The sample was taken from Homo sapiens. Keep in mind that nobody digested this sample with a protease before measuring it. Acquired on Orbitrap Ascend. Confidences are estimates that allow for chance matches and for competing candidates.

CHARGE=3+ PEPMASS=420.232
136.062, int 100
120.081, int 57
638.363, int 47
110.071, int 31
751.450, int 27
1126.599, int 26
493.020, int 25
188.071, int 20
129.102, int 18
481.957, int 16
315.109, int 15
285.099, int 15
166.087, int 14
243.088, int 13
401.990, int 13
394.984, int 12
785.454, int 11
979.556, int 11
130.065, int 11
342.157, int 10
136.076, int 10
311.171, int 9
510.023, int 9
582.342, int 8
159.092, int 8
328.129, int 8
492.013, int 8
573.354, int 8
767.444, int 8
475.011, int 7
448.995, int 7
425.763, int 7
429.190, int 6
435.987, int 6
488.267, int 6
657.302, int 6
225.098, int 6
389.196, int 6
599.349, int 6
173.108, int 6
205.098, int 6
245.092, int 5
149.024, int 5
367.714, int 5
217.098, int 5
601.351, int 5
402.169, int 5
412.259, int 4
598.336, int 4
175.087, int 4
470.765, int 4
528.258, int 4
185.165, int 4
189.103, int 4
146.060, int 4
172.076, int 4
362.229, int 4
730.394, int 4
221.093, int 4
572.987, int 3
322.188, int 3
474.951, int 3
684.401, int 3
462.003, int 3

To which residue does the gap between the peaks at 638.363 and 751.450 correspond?
The gap comes to 113.087. The residue that fits is leucine or isoleucine (L/I), residue mass 113.084.

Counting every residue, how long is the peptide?
Residue count: 11.

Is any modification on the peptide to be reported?
No, none to report.

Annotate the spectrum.
166.087 y_1, 638.363 b_6, 751.450 b_7, 425.763 b_8 2+, 979.556 b_9, 412.259 b_4-H2O, 311.171 b_6-NH3 2+, 367.714 b_7-NH3 2+, 322.188 int(AHI), 110.071 immonium H, 120.081 immonium F

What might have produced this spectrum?
KSLTAHIVENF [0.99]

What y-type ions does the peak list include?
y1.

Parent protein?
Serine/threonine-protein phosphatase 4 regulatory subunit 3B (PPP4R3B, Q5MIZ7), residues 649 to 659.